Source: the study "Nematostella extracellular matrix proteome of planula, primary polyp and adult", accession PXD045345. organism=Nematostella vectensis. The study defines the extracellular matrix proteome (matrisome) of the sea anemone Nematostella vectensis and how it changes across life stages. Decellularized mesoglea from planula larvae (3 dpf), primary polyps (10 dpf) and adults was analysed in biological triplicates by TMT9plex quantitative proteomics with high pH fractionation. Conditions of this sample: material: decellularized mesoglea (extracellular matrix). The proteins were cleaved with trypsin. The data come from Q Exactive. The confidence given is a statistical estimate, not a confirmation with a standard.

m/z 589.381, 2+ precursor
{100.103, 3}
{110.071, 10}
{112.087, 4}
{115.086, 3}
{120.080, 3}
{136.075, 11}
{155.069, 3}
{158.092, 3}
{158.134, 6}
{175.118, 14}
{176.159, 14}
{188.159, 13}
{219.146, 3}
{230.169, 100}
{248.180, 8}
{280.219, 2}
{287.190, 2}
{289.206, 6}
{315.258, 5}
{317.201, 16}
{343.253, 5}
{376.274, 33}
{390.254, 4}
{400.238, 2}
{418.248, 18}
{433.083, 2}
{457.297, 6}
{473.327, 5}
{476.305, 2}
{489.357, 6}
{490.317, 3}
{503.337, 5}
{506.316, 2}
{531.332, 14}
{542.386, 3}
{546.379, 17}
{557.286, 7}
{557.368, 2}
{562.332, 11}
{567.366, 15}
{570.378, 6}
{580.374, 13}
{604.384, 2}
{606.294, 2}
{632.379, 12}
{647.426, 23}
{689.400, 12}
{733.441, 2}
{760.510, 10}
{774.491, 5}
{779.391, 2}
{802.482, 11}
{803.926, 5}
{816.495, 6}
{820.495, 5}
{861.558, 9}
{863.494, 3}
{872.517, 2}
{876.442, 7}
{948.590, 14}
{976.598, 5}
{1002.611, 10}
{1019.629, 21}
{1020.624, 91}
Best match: [+229.1629]-STLTGLK[+229.1629]
Confidence: 0.99
Mods: a TMT 6/10/11-plex tag on the N-terminus and a TMT 6/10/11-plex tag on K7 | Calculated monoisotopic mass: 1176.7484 Da | Bonds covered: 6 of 6 | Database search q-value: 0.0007 | Neutral mass: 1176.747 Da | Order not shown by the fragments: none
Fragment assignments: 230.169: tag ion, 289.206: a(1), 317.201: b(1), 376.274: y(1), 390.254: a(2), 400.238: b(2)-H2O, 418.248: b(2), 489.357: y(2), 503.337: a(3), 531.332: b(3), 546.379: y(3), 580.374: precursor-H2O²⁺, 604.384: a(4), 632.379: b(4), 647.426: y(4), 689.400: b(5), 760.510: y(5), 774.491: a(6), 802.482: b(6), 861.558: y(6)